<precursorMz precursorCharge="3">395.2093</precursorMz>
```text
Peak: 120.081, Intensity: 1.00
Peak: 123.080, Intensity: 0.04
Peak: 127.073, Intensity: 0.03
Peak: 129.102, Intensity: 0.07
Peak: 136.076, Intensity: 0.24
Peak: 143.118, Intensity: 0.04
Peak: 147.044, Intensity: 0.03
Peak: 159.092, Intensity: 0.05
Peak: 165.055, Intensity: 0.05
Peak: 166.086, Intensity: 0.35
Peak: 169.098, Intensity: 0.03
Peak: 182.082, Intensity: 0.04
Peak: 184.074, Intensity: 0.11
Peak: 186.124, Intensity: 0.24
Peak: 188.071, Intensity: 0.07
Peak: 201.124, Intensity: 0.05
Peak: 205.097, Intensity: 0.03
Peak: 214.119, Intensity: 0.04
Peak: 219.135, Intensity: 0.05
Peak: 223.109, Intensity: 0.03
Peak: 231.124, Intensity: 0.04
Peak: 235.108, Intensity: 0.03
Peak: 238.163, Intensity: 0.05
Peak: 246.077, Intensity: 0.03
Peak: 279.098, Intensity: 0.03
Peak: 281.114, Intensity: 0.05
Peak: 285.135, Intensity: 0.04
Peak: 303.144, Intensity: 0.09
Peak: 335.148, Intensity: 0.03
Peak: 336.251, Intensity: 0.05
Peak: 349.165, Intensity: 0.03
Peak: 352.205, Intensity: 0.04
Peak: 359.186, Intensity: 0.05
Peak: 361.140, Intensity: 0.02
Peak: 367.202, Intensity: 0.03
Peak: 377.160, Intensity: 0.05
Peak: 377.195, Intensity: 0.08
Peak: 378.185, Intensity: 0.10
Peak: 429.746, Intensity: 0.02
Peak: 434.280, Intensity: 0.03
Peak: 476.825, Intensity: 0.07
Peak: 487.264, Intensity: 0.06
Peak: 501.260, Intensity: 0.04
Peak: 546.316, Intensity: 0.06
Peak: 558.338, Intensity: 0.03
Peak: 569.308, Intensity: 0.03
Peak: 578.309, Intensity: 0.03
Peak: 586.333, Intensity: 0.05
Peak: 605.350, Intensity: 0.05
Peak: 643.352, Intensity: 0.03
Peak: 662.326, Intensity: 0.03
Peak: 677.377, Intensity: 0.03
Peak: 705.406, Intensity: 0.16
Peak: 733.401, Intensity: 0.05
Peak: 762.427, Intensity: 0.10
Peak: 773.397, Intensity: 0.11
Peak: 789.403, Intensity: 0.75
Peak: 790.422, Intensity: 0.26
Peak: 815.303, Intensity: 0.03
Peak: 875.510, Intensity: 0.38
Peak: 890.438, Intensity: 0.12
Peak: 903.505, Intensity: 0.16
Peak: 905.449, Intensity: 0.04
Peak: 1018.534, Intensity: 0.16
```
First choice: KSRDVFGLDF (99%)
Formula: C54H82N14O16
Calculated mass: 1182.6033 Da
Precursor error: +2.3 ppm
Intensity explained: 48%
Bond coverage: 6 of 9
Protein: Leucine-zipper-like transcriptional regulator 1 (LZTR1, Q8N653)
Position in protein: 360-369
Taxon: Homo sapiens
Observed mass: 1182.606 Da
Order not shown by the fragments: K1-D4
Ion assignments: 120.081 [Imm-F]; 166.086 [y1+]; 281.114 [y2+]; 367.202 [b6++]; 487.264 [b4+]; 501.260 [b9-NH3++]; 558.338 [a5+]; 569.308 [b5-NH3+]; 586.333 [b5+]; 705.406 [a6+]; 733.401 [b6+]; 762.427 [a7+]; 773.397 [b7-NH3+]; 790.422 [b7+]; 875.510 [a8+]; 903.505 [b8+]; 1018.534 [b9+]

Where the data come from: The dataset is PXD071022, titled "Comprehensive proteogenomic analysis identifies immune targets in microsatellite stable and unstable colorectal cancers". Taxonomy: Homo sapiens. Experimental condition: material: primary tumor tissue (colon); clinical group: colorectal adenocarcinoma; extract: HLA class I peptides (W6/32 immunoprecipitation). Sample preparation did not include digestion with a protease. The experiment used Orbitrap Ascend as its mass spectrometer.